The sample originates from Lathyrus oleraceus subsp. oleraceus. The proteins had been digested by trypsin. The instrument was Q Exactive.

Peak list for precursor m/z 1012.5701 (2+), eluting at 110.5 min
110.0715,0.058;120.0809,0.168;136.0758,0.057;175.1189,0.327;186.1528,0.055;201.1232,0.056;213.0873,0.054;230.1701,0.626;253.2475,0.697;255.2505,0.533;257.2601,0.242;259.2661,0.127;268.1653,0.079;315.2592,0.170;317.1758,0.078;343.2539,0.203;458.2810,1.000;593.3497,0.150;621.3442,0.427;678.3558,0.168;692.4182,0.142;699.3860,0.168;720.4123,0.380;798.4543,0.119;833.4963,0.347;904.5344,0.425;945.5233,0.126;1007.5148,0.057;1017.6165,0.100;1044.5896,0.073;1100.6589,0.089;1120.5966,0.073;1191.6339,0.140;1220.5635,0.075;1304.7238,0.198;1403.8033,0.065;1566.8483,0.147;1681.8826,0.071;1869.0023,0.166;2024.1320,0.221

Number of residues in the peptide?
It contains 15 residues.

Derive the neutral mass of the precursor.
The m/z less the proton mass (1.00728), all multiplied by 2, is 2023.126 Da.

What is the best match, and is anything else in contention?
(+229.16)-LDYVLALTVENFLER, probability 99%

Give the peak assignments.
immonium F at 120.0809, immonium Y at 136.0758, y1 at 175.1189, internal TV at 201.1232, tag ion at 230.1701, a1 at 315.2592, b1 at 343.2539, b2 at 458.2810, a3 at 593.3497, b3 at 621.3442, y5 at 678.3558, a4 at 692.4182, b4 at 720.4123, b5 at 833.4963, b6 at 904.5344, y8 at 1007.5148, b7 at 1017.6165, b8-18 at 1100.6589, y9 at 1120.5966, y10 at 1191.6339, y11 at 1304.7238, y13 at 1566.8483, y14 at 1681.8826, precursor at 2024.1320
Further peaks fit a co-eluting peptide: (+229.16)-LSPGDVFVIPAGHPVAINASSDLNLIGFGINAENNER, 4+, precursor 1012.54. Ions: b5 at 699.3860, b6 at 798.4543, b7 at 945.5233, b8 at 1044.5896, y11 at 1220.5635